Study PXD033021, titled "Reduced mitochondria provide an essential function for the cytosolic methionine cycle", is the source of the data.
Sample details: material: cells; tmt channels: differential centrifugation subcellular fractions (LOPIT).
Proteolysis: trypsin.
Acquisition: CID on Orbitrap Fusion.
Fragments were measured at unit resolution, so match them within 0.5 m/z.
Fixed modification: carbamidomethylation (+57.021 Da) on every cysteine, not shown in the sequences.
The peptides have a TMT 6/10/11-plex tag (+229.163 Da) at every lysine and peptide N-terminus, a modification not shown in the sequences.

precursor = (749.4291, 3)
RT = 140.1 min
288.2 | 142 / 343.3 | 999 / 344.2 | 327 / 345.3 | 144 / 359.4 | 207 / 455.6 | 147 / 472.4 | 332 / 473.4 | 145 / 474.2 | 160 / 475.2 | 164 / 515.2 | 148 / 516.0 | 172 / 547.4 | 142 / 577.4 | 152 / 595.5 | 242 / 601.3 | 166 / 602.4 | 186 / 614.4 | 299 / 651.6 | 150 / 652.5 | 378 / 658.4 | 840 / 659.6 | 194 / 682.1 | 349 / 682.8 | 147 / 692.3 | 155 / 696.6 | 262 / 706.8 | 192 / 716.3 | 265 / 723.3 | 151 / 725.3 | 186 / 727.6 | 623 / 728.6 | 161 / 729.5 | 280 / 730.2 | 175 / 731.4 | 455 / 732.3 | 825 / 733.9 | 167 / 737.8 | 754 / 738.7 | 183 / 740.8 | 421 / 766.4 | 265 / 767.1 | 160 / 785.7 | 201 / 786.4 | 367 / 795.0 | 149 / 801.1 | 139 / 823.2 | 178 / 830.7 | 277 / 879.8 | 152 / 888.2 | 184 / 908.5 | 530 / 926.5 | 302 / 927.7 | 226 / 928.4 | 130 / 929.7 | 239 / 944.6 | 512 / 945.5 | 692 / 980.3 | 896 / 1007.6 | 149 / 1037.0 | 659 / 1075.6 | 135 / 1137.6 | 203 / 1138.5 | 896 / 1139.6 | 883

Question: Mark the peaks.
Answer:
mz,ion
288.2,y2
359.4,y3
472.4,y4
601.3,y5
658.4,y6
729.5,y7
830.7,y8
944.6,y9
732.3,y15++
614.4,b4
727.6,b5
1075.6,b9
595.5,b11++
795.0,b15++
888.2,b17++
980.3,b19++
1037.0,b20++
473.4,y4 13C
728.6,b5 13C

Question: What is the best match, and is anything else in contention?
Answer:
- TAIVIGSGFGGLNTAGELALR [almost certain]